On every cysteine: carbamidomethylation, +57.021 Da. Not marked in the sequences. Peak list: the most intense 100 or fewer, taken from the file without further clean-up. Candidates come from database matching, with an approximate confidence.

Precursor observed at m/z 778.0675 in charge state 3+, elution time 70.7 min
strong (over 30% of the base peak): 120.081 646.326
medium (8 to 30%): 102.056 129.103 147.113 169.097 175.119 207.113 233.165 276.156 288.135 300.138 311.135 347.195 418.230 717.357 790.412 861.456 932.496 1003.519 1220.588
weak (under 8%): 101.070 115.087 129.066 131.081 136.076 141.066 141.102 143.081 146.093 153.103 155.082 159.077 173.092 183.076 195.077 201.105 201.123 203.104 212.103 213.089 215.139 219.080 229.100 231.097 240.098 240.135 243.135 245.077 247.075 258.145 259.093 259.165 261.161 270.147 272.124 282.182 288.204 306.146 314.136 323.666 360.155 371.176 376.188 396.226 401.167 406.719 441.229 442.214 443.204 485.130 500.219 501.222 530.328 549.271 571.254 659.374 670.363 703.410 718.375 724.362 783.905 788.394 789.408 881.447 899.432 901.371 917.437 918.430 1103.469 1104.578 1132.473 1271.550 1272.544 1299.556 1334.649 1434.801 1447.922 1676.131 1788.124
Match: QQALTQAASVTETAAAMEEIIR (99%)
PTMs: none
Molecular formula: C97H166N28O36S
Calculated monoisotopic mass: 2331.1740 Da
Mass error: +2.8 ppm
Matched intensity: 21%
Backbone bonds with an ion: 12 of 21
Neutral mass: 2331.181 Da
Order not shown by the fragments: Q1-Q6, A7-S9, T11-E12, E19-I20
Assigned peaks: 101.07 [a1], 102.06 [immonium E], 175.12 [y1], 240.10 [b2-NH3], 288.20 [y2], 311.14 [b3-NH3], 530.33 [y4], 659.37 [y5], 670.36 [b6], 717.36 [y13++], 724.36 [b7-NH3], 790.41 [y6], 861.46 [y7], 881.45 [b9-H2O], 932.50 [y8], 1003.52 [y9], 1104.58 [y10], 1334.65 [y12]

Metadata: Sample details: material: cell pellet. enzyme=trypsin. The peptides were measured on Q Exactive.